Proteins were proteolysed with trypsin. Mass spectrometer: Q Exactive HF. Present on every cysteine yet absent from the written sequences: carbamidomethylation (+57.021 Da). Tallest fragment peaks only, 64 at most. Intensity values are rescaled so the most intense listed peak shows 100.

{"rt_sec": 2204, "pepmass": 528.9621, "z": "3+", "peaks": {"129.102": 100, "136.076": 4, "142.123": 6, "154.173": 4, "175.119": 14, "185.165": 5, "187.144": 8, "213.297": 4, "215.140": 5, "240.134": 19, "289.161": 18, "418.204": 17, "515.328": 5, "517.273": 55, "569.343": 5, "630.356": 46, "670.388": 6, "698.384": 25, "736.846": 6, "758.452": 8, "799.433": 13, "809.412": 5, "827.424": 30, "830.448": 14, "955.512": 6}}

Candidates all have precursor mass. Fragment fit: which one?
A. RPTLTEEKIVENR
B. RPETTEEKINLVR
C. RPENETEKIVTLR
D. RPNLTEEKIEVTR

A

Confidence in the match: 99%
Assigned peaks: 175.119 y1 +R, 289.161 y2 +N, 418.204 y3 +E, 517.273 y4 +V, 630.356 y5 +I, 758.452 y6 +K, 569.343 b5, 698.384 b6 +E, 827.424 b7 +E, 955.512 b8 +K, 809.412 b7-H2O, 670.388 a6, 799.433 a7, 187.144 TL-CO internal, 215.140 TL internal